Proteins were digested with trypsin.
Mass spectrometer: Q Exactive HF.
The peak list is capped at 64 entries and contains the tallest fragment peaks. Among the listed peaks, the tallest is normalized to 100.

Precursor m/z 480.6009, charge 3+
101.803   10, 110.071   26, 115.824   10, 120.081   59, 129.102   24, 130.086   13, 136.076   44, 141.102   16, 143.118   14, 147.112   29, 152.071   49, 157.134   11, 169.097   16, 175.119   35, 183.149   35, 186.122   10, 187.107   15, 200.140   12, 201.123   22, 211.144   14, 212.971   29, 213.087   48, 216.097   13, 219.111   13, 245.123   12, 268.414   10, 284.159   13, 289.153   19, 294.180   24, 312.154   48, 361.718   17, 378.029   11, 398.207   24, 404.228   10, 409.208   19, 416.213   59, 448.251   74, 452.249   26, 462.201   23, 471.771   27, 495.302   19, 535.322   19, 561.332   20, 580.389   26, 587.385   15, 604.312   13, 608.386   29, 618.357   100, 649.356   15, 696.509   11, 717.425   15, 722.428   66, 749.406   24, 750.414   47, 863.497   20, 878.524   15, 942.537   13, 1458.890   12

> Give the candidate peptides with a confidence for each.
#1 PDVPAPLTNLQFK, secure, 99%

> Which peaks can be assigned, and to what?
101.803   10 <n/a>, 110.071   26 <n/a>, 115.824   10 <n/a>, 120.081   59 <imm. F>, 129.102   24 <y1-H2O>, 130.086   13 <y1-NH3>, 136.076   44 <n/a>, 141.102   16 <n/a>, 143.118   14 <n/a>, 147.112   29 <y1>, 152.071   49 <n/a>, 157.134   11 <n/a>, 169.097   16 <n/a>, 175.119   35 <n/a>, 183.149   35 <n/a>, 186.122   10 <n/a>, 187.107   15 <n/a>, 200.140   12 <n/a>, 201.123   22 <n/a>, 211.144   14 <n/a>, 212.971   29 <n/a>, 213.087   48 <b2>, 216.097   13 <n/a>, 219.111   13 <n/a>, 245.123   12 <n/a>, 268.414   10 <n/a>, 284.159   13 <a3>, 289.153   19 <n/a>, 294.180   24 <y2>, 312.154   48 <b3>, 361.718   17 <n/a>, 378.029   11 <n/a>, 398.207   24 <n/a>, 404.228   10 <y3-H2O>, 409.208   19 <b4>, 416.213   59 <n/a>, 448.251   74 <y12+++>, 452.249   26 <n/a>, 462.201   23 <n/a>, 471.771   27 <y8-H2O++>, 495.302   19 <n/a>, 535.322   19 <y4>, 561.332   20 <n/a>, 580.389   26 <n/a>, 587.385   15 <n/a>, 604.312   13 <n/a>, 608.386   29 <n/a>, 618.357   100 <n/a>, 649.356   15 <n/a>, 696.509   11 <n/a>, 717.425   15 <n/a>, 722.428   66 <n/a>, 749.406   24 <n/a>, 750.414   47 <y6>, 863.497   20 <y7>, 878.524   15 <n/a>, 942.537   13 <y8-H2O>, 1458.890   12 <n/a>